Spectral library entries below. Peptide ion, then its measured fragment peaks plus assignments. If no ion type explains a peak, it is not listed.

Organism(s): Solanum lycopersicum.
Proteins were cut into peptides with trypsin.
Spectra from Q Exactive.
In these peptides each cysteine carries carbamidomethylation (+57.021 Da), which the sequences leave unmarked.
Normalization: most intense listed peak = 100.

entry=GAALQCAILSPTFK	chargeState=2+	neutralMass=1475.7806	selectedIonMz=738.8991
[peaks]
120.081 = 15 immonium F
129.066 = 23 b2
129.102 = 15 y1-H2O
130.086 = 4 y1-NH3
147.113 = 13 y1
157.133 = 16 int(AL-CO)
185.129 = 14 int(AL)
200.103 = 100 b3
201.123 = 3 int(LS)
232.075 = 4 int(CA)
242.150 = 16 int(LQ)
276.169 = 3 y2-H2O
285.193 = 23 a4
289.096 = 5 int(QC)
294.181 = 16 y2
313.187 = 23 b4
345.159 = 14 int(CAI)
360.134 = 11 int(QCA)
395.228 = 5 y3
402.182 = 4 int(LQC)
441.250 = 4 b5
473.218 = 6 int(ALQC)
474.272 = 11 y4-H2O
492.282 = 84 y4
561.305 = 5 y5-H2O
573.804 = 12 y10-H2O^2
579.315 = 58 y5
692.399 = 41 y6
805.476 = 23 y7
876.518 = 34 y8
1036.547 = 64 y9
1147.577 = 18 y10-NH3
1164.609 = 24 y10
Match probability: 99%

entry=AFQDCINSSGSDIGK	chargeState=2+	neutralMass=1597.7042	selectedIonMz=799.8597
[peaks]
120.081 = 92 immonium F
129.102 = 17 y1-H2O
133.043 = 13 immonium C(cam)
147.112 = 17 y1
191.118 = 100 a2
204.134 = 75 y2
219.113 = 43 b2
244.093 = 19 int(QD)
317.219 = 45 y3
404.124 = 13 int(QDC)
462.198 = 12 b4
519.286 = 10 y5
576.303 = 32 y6
663.329 = 44 y7
750.362 = 52 y8
847.383 = 15 y9-NH3
864.407 = 98 y9
977.489 = 52 y10
1137.525 = 36 y11
1252.559 = 66 y12
1363.568 = 18 y13-NH3
Match probability: 99%